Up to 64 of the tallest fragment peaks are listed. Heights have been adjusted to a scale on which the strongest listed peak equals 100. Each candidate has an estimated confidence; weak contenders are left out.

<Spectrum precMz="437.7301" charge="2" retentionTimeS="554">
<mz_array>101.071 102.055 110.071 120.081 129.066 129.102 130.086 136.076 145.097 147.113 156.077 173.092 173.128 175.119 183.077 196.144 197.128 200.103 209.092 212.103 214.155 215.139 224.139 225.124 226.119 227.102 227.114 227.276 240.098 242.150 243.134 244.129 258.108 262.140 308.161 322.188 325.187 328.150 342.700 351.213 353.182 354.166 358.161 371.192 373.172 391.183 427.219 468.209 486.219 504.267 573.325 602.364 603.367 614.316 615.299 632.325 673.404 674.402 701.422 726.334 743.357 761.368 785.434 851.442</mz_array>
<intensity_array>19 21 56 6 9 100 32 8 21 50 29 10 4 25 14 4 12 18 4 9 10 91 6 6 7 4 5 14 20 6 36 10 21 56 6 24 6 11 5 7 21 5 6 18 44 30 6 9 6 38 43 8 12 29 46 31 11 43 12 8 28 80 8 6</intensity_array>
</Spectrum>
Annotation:
- y1+ +K, 147.113
- y2+ +D, 262.140
- y3+ +E, 391.183
- y4+ +L, 504.267
- y5+ +Q, 632.325
- y6+ +E, 761.368
- b2+ +IE, 243.134
- b3+ +Q, 371.192
- y1-H2O+, 129.102
- y1-NH3+, 130.086
- y2-H2O+, 244.129
- y3-H2O+, 373.172
- y5-H2O+, 614.316
- y5-NH3+, 615.299
- y6-H2O+, 743.357
- b2-H2O+, 225.124
- b3-H2O+, 353.182
- b3-NH3+, 354.166
- a2+, 215.139
- int. QL-CO, 214.155
- int. EQ-H2O, 240.098
- int. QL, 242.150
- int. EQ, 258.108
- int. LED, 358.161
- int. QLED, 486.219
- immonium Q, 101.071
- immonium E, 102.055
Candidates, best first:
- IEQLEDK (prob. 99%)
Elemental formula: C37H63N9O15; Calculated mass: 873.4444 Da; Precursor mass error: +1.5 ppm; Backbone bonds with an ion: 6 of 6; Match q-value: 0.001; Precursor neutral mass: 873.446 Da; Order not shown by the fragments: none

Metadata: The proteins underwent trypsin digestion. Which fragmentation method? HCD.